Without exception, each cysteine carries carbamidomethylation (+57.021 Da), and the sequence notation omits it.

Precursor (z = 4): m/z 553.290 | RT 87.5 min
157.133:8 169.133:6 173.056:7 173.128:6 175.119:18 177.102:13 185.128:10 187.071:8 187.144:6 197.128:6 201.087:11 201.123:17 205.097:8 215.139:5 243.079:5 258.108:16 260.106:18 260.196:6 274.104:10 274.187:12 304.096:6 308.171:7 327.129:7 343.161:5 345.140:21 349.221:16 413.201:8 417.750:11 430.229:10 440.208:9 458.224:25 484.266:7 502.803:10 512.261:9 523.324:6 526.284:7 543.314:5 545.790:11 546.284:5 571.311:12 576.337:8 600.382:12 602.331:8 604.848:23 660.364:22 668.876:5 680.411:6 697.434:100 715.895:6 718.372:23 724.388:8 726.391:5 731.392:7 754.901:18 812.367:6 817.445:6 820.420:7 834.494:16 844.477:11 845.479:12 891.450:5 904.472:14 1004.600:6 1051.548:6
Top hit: ISGEALMGDQGFGLHPPTVKR
Match probability: 99%
Elemental formula: C97H156N28O29S; Theoretical neutral mass: 2209.1314 Da; Matched intensity: 67%; Cleavages seen: 13 of 20; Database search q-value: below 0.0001; From protein: Uridylate kinase (pyrH, Q5LSV4); Position in protein: 25-45; Species: Ruegeria pomeroyi; Observed mass: 2209.131 Da; Residues whose order the peaks leave open: I1-S2, G3-A5, G13-L14, P17-K20
Assignments: 157.133 internal-AL-CO, 173.056 internal-GD, 173.128 a2, 175.119 y1, 177.102 internal-GF-CO, 185.128 internal-AL, 187.071 internal-GE, 201.087 internal-EA, 201.123 b2, 205.097 internal-GF, 258.108 internal-GEA, 274.104 internal-SGE, 304.096 internal-MGD, 308.171 internal-GLH, 345.140 internal-SGEA, 349.221 y6++, 417.750 y7++, 430.229 a5, 458.224 b5, 502.803 y9++, 523.324 internal-PPTVK, 543.314 a6, 571.311 b6, 576.337 y10++, 600.382 y5, 604.848 y11++, 660.364 y12-NH3++, 668.876 y12++, 680.411 y6-NH3, 697.434 y6, 726.391 y13++, 754.901 y14++, 820.420 y15++, 834.494 y7, 1004.600 y9

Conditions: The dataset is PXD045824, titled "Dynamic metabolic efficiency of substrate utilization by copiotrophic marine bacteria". Organisms in this study: Alteromonas macleodii and Ruegeria pomeroyi DSS-3. The sample: strain: DSS-3; material: cells; medium: glucose + acetate. The digest was prepared with trypsin. Instrument: Orbitrap Fusion.